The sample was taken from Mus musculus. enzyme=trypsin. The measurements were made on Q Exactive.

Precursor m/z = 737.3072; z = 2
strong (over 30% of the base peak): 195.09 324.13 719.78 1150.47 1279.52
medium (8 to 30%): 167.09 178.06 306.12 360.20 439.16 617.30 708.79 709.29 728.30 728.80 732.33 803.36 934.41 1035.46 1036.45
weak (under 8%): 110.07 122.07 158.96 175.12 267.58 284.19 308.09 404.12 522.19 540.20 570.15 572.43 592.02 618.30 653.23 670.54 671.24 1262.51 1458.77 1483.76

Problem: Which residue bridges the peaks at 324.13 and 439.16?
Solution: Here the gap is 115.03, a match for aspartate (D) with its residue mass of 115.03.

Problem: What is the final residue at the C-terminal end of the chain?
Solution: R, that is, arginine.

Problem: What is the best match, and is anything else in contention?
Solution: GHEDTMADQEANR (confidence 0.99)

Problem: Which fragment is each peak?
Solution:
b2 195.09
y11 1279.52
y10 1150.47
b3 324.13
y7 803.36
y5 617.30
a2 167.09
y9 1035.46
y8 934.41
parent-H2O 2+ 728.30
y6 732.33
parent-NH3 2+ 728.80
y12 2+ 13C 709.29
b4 439.16
y12 2+ 708.79
b3-H2O 306.12
y3 360.20
H immonium 110.07
b6-H2O 653.23
b5-H2O 522.19
y1 175.12
b6 671.24
b5 540.20

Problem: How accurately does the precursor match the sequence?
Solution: Theoretical m/z = 737.3048, thus error = +3.3 ppm.

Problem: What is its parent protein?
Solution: Serum amyloid A-2 protein (Saa2, P05367), residues 90 to 102.